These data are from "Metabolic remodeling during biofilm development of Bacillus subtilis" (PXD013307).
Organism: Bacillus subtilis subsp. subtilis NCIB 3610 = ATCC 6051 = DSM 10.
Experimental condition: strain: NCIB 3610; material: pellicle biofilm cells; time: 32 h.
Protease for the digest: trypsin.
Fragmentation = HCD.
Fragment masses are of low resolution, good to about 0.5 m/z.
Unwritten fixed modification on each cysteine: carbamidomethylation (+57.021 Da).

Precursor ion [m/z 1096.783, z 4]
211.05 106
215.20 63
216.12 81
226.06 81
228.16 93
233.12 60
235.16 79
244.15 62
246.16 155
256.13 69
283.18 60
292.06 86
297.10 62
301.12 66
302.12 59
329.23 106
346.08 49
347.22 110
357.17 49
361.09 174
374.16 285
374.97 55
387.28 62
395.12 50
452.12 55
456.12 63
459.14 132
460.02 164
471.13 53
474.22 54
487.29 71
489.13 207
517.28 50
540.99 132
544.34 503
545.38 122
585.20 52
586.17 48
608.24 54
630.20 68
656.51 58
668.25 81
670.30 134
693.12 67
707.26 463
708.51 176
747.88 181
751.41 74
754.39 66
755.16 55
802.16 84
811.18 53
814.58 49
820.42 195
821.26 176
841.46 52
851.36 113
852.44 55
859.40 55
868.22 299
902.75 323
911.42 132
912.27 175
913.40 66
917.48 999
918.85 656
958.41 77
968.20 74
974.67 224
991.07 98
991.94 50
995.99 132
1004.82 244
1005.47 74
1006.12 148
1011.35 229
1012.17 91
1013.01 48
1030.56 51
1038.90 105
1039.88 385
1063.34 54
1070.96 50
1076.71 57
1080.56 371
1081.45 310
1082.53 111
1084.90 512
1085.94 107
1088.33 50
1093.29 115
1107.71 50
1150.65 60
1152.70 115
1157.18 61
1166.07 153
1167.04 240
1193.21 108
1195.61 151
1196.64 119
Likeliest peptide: TSGDKPPLFCVHPAGGLSWCYAGLMTNIGTDYPIYGLQAR (0.99)
Organism: Bacillus subtilis; Observed mass: 4383.103 Da
Peak assignments: y2 +AR (246.16) | y3 +Q (374.16) | y4 +L (487.29) | y4++ (244.15) | y5 +G (544.34) | y6 +Y (707.26) | y7 +I (820.42) | y8 +P (917.48) | y9 +Y (1080.56) | y9++ (540.99) | y10 +D (1195.61) | b4 (361.09) | b5 +K (489.13) | b12++ (670.30) | b14++ +PA (754.39) | b18++ (911.42) | b20++ +WC (1084.90) | b21++ +Y (1166.07) | y3-NH3 (357.17) | y2-H2O or b3-H2O (228.16) | y3 isotope (374.97) | y5 isotope (545.38) | y9 isotope (1081.45) | y10 isotope (1196.64)